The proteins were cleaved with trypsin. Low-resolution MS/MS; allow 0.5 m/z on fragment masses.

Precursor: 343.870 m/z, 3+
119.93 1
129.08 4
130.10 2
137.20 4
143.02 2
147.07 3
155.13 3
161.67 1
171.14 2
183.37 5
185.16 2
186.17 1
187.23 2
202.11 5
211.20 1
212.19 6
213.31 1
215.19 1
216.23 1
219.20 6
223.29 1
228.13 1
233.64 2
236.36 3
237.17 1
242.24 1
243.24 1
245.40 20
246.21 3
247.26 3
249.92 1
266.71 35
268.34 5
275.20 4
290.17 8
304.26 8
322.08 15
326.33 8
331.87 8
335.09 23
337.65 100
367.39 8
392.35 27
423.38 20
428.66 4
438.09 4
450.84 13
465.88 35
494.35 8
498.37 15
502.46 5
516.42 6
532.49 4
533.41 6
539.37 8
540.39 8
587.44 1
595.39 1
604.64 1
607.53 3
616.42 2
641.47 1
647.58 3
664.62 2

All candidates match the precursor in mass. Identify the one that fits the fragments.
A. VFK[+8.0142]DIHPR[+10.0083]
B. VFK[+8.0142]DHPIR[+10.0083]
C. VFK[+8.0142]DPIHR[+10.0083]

VFK[+8.0142]DPIHR[+10.0083], listed as C.

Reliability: 99%
Fragment ions:
219.20: a2
247.26: b2
266.71: y4++
304.26: y2-H2O
322.08: y2
392.35: y6++
423.38: b7++
465.88: y7++
498.37: b4
532.49: y4